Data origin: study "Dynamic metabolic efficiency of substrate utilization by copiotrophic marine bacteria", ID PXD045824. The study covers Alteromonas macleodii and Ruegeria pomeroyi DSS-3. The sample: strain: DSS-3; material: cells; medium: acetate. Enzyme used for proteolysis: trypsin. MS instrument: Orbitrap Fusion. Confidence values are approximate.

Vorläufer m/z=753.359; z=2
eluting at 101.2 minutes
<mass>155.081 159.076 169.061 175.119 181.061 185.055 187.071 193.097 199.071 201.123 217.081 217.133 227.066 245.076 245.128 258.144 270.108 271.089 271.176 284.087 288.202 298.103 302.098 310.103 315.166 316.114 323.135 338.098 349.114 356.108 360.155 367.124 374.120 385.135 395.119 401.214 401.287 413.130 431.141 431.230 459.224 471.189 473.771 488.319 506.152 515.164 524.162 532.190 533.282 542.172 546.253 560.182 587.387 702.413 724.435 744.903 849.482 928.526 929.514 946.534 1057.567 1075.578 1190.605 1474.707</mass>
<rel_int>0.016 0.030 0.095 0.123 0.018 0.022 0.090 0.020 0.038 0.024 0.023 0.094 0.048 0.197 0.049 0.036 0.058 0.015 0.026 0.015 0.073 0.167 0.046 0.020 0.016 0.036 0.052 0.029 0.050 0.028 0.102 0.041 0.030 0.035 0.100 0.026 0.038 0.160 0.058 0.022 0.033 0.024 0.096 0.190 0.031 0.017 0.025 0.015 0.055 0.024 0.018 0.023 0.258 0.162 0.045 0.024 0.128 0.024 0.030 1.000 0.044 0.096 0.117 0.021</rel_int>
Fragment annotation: a2 (159.076), b2-H2O (169.061), y1 (175.119), b2 (187.071), int SI (201.123), int ED-CO (217.081), int PF-CO (217.133), int ED-H2O (227.066), int ED (245.076), int PF (245.128), y2-NH3 (271.176), int GED-H2O (284.087), y2 (288.202), b3-H2O (298.103), int GED (302.098), b3 (316.114), int EDE-H2O (356.108), int PFD (360.155), int EDE (374.120), y3 (401.287), b4-H2O (413.130), b4 (431.141), int PFDV (459.224), y8++ (473.771), y4 (488.319), a5 (532.190), b5-H2O (542.172), int PFDVS (546.253), b5 (560.182), y5 (587.387), y6 (702.413), y7 (849.482), y8-H2O (928.526), y8-NH3 (929.514), y8 (946.534), y9-H2O (1057.567), y9 (1075.578), y10 (1190.605)
Call: EGEDEPFDVSIIR
Reliability: firm, 99%
Mods: none; Molecular formula: C65H100N16O25; Calculated mass: 1504.7046 Da; Explained intensity: 82%; Cleavages seen: 11 of 12; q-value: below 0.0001; Precursor neutral mass: 1504.703 Da; Residues the ladder does not order: E1-G2